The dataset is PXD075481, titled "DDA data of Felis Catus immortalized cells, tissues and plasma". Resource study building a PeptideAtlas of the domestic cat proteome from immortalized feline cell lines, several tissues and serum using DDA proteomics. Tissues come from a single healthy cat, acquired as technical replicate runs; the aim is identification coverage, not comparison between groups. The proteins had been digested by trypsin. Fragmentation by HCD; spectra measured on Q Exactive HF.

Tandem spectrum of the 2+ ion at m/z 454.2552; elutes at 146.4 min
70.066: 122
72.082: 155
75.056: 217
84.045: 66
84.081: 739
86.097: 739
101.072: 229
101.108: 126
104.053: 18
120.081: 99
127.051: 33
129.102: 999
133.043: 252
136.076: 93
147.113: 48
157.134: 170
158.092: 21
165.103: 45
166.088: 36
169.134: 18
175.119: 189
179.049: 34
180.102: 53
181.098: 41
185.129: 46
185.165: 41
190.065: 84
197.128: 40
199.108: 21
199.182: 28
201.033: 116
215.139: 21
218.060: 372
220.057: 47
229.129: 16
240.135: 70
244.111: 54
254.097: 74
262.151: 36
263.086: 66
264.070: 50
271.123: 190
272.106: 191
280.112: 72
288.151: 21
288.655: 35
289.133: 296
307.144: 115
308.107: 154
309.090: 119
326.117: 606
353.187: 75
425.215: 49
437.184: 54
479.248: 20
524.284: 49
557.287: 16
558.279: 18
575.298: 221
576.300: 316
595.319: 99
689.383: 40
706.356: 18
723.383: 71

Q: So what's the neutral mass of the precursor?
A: 906.496 Da, from (m/z − 1.00728) × 2.

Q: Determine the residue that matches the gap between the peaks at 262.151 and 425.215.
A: The distance between the peaks is 163.064, which fits the residue mass of tyrosine (Y), 163.063.

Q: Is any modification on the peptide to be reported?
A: Modifications to report: none.

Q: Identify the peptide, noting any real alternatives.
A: ALQAVYSR
Probability: 99%
Other possibilities: none in contention

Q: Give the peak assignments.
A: 86.10 -> immonium L/I | 101.07 -> immonium Q | 175.12 -> y1 | 157.13 -> a2 | 72.08 -> immonium V | 595.32 -> y5 | 136.08 -> immonium Y | 353.19 -> y6-H2O++ | 723.38 -> y6 | 84.05 -> immonium Q-NH3 | 425.22 -> y3 | 524.28 -> y4 | 185.13 -> b2 | 262.15 -> y2 | 158.09 -> y1-NH3 | 706.36 -> y6-NH3

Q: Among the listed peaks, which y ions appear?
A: y1, y2, y3, y4, y5 and y6.

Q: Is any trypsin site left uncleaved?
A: Zero.

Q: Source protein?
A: NADP-dependent oxidoreductase domain-containing protein (A0ABI7ZPU9), residues 253 to 260.